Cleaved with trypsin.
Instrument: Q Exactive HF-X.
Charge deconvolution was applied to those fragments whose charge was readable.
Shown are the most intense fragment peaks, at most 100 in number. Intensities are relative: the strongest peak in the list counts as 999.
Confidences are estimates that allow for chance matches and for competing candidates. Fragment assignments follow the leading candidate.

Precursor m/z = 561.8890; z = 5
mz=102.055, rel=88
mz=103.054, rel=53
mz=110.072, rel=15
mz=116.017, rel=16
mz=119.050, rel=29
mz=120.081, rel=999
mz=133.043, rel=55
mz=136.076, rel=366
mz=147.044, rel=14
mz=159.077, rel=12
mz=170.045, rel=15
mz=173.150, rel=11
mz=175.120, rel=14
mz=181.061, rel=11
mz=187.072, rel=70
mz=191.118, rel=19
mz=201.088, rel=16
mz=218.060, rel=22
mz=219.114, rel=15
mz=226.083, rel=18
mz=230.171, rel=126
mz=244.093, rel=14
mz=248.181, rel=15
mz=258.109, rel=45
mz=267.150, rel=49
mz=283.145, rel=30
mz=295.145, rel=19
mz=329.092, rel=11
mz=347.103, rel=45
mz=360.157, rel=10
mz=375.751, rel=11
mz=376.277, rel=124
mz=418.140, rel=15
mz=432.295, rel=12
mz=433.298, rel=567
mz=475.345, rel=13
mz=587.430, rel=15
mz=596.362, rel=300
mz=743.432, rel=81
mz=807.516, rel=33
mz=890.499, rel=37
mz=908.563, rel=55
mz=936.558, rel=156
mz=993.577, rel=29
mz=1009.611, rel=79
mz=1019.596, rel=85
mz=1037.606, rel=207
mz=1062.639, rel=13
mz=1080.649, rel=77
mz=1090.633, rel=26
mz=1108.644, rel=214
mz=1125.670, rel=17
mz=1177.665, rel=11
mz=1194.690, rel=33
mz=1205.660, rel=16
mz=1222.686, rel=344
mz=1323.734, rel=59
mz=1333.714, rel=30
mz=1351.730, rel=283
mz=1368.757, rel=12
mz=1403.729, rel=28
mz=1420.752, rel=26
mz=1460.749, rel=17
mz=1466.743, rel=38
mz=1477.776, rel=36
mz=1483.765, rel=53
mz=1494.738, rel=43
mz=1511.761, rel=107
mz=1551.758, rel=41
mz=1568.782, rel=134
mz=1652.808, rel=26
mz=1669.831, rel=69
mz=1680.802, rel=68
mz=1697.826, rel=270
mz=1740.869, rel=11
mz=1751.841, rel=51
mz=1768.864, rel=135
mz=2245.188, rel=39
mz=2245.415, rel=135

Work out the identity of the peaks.
102.055 [immonium E], 120.081 [immonium F], 133.043 [immonium C(cam)], 136.076 [immonium Y], 159.077 [int. GE-CO], 187.072 [int. GE], 191.118 [int. AF-CO], 201.088 [int. EA], 218.060 [int. C(cam)G], 219.114 [int. AF], 226.083 [int. NE-H2O], 230.171 [intact tag], 244.093 [int. NE], 258.109 [int. GEA], 267.150 [int. FF-CO], 295.145 [int. FF], 329.092 [int. EC(cam)G-H2O], 347.103 [int. EC(cam)G], 375.751 [b2^2], 376.277 [y1], 418.140 [int. C(cam)GEA], 433.298 [y2], 587.430 [b1], 596.362 [y3], 743.432 [y4], 807.516 [b3], 890.499 [y5], 908.563 [a4], 936.558 [b4], 1009.611 [a5], 1019.596 [b5-H2O], 1037.606 [b5], 1080.649 [a6], 1090.633 [b6-H2O], 1108.644 [b6], 1194.690 [a7], 1205.660 [b7-NH3], 1222.686 [b7], 1323.734 [a8], 1333.714 [b8-H2O], 1351.730 [b8], 1483.765 [a9], 1494.738 [b9-NH3], 1511.761 [b9], 1551.758 [b10-NH3], 1568.782 [b10], 1669.831 [a11], 1680.802 [b11-NH3], 1697.826 [b11], 1740.869 [a12], 1751.841 [b12-NH3], 1768.864 [b12]

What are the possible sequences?
(tmt)-K(tmt)YGETANEC(cam)GEAFFFYGK(tmt)
ID confidence: almost certain, 99%

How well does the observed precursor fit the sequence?
The expected m/z is 561.8890, making the error -0.1 ppm.

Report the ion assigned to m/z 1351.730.
What appears at m/z 1351.730 is b8, namely the first 8 residues (KYGETANE), charge 1+.

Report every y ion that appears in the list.
y1, y2, y3, y4 and y5.